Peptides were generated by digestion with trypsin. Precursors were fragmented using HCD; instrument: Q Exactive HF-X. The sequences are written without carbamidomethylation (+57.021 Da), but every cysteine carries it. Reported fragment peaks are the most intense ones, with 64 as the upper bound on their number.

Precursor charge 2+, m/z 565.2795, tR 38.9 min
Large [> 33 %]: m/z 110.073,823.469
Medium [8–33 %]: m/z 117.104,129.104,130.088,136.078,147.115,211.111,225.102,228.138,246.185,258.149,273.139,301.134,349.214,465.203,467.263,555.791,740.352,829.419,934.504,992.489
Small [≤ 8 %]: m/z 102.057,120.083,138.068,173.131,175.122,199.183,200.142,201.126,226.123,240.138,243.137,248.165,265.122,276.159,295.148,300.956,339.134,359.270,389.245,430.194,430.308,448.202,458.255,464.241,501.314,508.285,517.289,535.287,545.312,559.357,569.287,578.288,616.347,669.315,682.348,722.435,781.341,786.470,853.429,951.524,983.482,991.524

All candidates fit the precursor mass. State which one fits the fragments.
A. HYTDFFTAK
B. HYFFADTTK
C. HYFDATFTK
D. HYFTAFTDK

Result: B, HYFFADTTK. Tally of matched b and y ions: 4 for A, 10 for B, 7 for C and 6 for D.

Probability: 0.99
Annotation: 147.12 = y_1 +K, 248.17 = y_2 +T, 349.21 = y_3 +T, 464.24 = y_4 +D, 535.29 = y_5 +A, 682.35 = y_6 +F, 829.42 = y_7 +F, 992.49 = y_8 +Y, 301.13 = b_2 +HY, 448.20 = b_3 +F, 781.34 = b_6 +FAD, 129.10 = y_1-H2O, 130.09 = y_1-NH3, 430.19 = b_3-H2O, 273.14 = a_2, 295.15 = internal FF, 110.07 = imm. H, 120.08 = imm. F, 136.08 = imm. Y
Likely interfering peptide: HSEMLAAIEK, 2+, precursor 564.80. Ions: 225.10 = b_2, 276.16 = y_2, 389.25 = y_3, 669.32 = b_6, 740.35 = b_7, 853.43 = b_8, 991.52 = y_9